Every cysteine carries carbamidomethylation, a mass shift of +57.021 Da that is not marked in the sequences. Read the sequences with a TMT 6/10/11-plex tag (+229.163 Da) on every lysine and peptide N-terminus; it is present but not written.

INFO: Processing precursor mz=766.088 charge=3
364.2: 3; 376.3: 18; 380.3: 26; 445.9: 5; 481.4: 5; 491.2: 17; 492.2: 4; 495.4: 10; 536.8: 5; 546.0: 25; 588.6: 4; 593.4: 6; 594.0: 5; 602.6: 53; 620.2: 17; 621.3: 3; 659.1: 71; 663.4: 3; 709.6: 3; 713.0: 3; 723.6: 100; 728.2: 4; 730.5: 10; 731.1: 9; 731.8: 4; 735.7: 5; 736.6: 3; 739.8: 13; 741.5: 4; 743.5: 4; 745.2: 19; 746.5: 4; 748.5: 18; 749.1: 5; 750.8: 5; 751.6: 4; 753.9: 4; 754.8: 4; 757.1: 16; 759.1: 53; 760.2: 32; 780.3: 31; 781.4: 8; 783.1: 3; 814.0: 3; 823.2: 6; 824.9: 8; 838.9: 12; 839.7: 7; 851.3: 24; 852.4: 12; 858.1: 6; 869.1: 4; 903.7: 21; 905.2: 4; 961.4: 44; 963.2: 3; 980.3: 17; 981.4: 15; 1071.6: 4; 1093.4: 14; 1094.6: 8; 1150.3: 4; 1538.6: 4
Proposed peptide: KGDMVTILEACEDK (99%)
Calculated monoisotopic mass: 2295.2423 Da; Explained intensity: 70%; Bonds covered: 11 of 13
Peak identities: 376.3 [y1] | 380.3 [b3++] | 445.9 [b4++] | 491.2 [y2] | 492.2 [y2 13C] | 495.4 [b5++] | 546.0 [b6++] | 593.4 [b7-H2O++] | 602.6 [b7++] | 620.2 [y3] | 621.3 [y3 13C] | 659.1 [b8++] | 723.6 [b9++] | 741.5 [b3-H2O] | 759.1 [b10++] | 780.3 [y4] | 781.4 [y4 13C] | 838.9 [b11++] | 851.3 [y5] | 852.4 [y5 13C] | 903.7 [b12++] | 961.4 [b13++] | 963.2 [y6-NH3] | 980.3 [y6] | 1093.4 [y7] | 1094.6 [y7 13C]

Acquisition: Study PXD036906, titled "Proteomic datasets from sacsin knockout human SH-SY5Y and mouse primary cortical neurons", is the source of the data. This sample is of Mus musculus origin. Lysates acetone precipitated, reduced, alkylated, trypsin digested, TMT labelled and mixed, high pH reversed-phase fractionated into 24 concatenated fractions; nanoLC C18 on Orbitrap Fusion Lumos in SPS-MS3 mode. The proteins had been digested by trypsin. The fragmentation method was CID. Low-resolution MS/MS; allow 0.5 m/z on fragment masses.